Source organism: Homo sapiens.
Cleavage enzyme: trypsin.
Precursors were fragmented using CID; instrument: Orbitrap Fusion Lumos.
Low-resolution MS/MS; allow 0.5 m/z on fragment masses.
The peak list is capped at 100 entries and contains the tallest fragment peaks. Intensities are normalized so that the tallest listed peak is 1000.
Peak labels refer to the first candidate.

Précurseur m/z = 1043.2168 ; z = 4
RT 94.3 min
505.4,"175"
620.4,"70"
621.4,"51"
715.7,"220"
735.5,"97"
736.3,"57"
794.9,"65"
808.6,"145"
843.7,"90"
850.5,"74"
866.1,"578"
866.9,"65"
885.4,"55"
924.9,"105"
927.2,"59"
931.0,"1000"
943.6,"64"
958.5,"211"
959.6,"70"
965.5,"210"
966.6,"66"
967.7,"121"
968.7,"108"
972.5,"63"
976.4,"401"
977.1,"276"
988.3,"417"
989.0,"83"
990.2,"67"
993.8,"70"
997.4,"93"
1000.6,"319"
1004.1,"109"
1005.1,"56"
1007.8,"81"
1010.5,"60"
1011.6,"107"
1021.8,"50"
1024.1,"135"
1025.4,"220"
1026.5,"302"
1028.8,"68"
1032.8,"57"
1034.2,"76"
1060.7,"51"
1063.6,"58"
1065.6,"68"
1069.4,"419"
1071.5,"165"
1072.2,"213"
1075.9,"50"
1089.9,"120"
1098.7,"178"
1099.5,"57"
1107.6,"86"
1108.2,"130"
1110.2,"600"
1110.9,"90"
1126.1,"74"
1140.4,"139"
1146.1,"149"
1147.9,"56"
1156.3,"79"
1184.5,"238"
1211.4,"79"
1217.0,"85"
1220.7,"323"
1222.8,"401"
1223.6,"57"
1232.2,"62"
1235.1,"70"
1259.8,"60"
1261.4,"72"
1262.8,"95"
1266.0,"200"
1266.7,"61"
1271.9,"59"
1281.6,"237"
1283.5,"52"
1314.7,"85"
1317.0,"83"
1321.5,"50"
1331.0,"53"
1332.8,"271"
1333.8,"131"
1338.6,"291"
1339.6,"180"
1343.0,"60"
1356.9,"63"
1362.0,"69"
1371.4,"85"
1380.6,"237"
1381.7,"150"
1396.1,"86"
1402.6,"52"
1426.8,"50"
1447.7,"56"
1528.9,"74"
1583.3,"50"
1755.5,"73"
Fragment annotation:
505.4,y(2) +EK[TMT6plex]
620.4,y(3) +D
735.5,y(4) +D
850.5,y(5) +D
965.5,y(6) +D
1266.7,y(8) +WD
1380.6,y(9) +N
976.4,y(12)²⁺ +VK[TMT6plex]D
1034.2,y(13)²⁺ +D
1098.7,y(14)²⁺ +E
1220.7,y(16)²⁺ +ED
1371.4,y(19)²⁺ +GED
1528.9,y(21)²⁺ +WE
1071.5,y(22)³⁺ +R
1281.6,y(31)³⁺
958.5,b(10)
715.7,b(13)²⁺ +RWE
808.6,b(15)²⁺ +GE
866.1,b(16)²⁺ +D
988.3,b(18)²⁺ +ED
1338.6,b(22)²⁺
1396.1,b(23)²⁺ +D
1069.4,b(26)³⁺ +NWD
1146.1,b(28)³⁺ +DD
1184.5,b(29)³⁺ +D
1222.8,b(30)³⁺ +D
1110.2,b(20)²⁺ or y(23)³⁺
736.3,y(4) iso1
959.6,b(10) iso1
966.6,y(6) iso1
1381.7,y(9) iso1
Peptide matches:
* [TMT6plex]-VGGGGTAGGDRWEGEDEDEDVK[TMT6plex]DNWDDDDDEK[TMT6plex] (prob. 0.99)
Modifications: a TMT 6/10/11-plex tag on the N-terminus, a TMT 6/10/11-plex tag on K22 and a TMT 6/10/11-plex tag on K32
Elemental formula: C164[13C]12H260N43[15N]3O71
Explained intensity: 47%
From protein: Eukaryotic translation initiation factor 3 subunit J (EIF3J, O75822)
Position in protein: 28-59
Organism: Homo sapiens
Measured neutral mass: 4168.838 Da
Order taken from the database: G2-D10, W12-E13, G14-E15, E17-D18, V21-K22, W25-D26, E31-K32